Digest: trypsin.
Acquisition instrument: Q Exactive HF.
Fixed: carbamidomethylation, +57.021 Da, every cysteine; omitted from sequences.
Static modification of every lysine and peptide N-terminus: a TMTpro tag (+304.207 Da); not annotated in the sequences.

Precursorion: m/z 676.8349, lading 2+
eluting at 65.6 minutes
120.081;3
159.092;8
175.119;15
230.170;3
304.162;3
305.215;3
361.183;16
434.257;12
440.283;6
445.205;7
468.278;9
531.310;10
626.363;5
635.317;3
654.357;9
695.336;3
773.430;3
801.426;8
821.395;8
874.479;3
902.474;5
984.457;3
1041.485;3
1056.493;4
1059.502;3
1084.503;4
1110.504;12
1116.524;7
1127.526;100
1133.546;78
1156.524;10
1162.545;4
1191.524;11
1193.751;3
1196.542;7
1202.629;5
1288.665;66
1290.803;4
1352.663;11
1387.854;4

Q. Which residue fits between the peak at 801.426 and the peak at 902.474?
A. The distance between the peaks is 101.048, which fits the residue mass of threonine (T), 101.048.

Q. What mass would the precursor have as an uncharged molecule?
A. 1351.655 Da [(m/z − 1.00728) × 2].

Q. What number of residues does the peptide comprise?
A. Its length is 7 residues.

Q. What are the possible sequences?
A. YWFTM(ox)ER, 0.99

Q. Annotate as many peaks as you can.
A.
| m/z | ion |
|---|---|
| 175.12 | y1 |
| 1352.66 | precursor |
| 468.28 | b1 |
| 654.36 | b2 |
| 801.43 | b3 |
| 159.09 | immonium W |
| 821.40 | y6-CH4SO |
| 440.28 | a1 |
| 902.47 | b4 |
| 626.36 | a2 |
| 304.16 | y2 |
| 305.22 | tag ion |
| 773.43 | a3 |
| 120.08 | immonium F |
| 635.32 | y5-CH4SO |
| 874.48 | a4 |

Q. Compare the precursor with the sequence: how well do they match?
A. Compared with the calculated m/z (676.8351), the error amounts to -0.2 ppm.

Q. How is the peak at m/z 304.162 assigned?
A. What appears at m/z 304.162 is y2, namely the last 2 residues (ER), charge 1+.